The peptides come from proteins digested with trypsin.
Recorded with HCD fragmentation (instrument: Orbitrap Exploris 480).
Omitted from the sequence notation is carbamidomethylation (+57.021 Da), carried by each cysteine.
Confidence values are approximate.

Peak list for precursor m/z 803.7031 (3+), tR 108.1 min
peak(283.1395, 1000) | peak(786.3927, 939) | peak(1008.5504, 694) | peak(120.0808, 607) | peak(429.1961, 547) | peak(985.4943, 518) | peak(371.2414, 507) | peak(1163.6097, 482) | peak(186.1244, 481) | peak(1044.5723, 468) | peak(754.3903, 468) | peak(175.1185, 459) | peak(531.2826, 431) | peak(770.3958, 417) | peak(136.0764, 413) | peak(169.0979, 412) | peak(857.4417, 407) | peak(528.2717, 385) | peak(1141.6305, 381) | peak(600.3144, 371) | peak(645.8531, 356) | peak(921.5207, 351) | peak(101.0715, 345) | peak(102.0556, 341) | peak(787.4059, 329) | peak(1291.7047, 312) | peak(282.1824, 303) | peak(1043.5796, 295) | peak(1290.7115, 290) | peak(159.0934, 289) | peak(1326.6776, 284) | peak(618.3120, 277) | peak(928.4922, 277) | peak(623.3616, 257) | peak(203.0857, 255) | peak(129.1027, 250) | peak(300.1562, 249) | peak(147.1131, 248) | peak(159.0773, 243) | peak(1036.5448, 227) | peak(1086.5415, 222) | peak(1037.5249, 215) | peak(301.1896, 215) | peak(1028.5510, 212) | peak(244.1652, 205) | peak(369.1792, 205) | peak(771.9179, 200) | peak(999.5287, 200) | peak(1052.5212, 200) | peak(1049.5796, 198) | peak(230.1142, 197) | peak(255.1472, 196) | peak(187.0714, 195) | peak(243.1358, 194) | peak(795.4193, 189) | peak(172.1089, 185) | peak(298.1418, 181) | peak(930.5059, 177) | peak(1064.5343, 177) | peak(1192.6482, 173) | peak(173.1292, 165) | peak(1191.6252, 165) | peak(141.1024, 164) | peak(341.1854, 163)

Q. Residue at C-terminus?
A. Residue: arginine (R).

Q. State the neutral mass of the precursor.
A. First m/z − 1.00728, then × 3: 2408.087 Da.

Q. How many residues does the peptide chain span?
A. 22 residues in total.

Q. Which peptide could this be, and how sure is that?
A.
1. ADIEVFQNM[Oxidation]TGTTGAAWNDPVR - 90%

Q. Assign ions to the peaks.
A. 786.3927 [y6], 120.0808 [F immonium], 429.1961 [b4], 985.4943 [y9], 371.2414 [y3], 186.1244 [y3 2+], 175.1185 [y1], 857.4417 [y7], 528.2717 [b5], 600.3144 [y5], 101.0715 [Q immonium], 102.0556 [E immonium], 159.0934 [W immonium], 300.1562 [b3], 159.0773 [a2], 1086.5415 [y10], 230.1142 [internal TGA], 187.0714 [b2]

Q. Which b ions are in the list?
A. b2, b3, b4 and b5.

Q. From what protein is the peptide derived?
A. Outer membrane basic lipo-protein (RL0196, Q1MMW7, Rhizobium johnstonii), residues 173 to 194 (shared; other genes: 11).

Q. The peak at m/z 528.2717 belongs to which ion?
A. mz=528.2717; ion=b5; description=the first 5 residues (ADIEV), charge 1+

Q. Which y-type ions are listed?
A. y1, y3, y5, y6, y7, y9 and y10.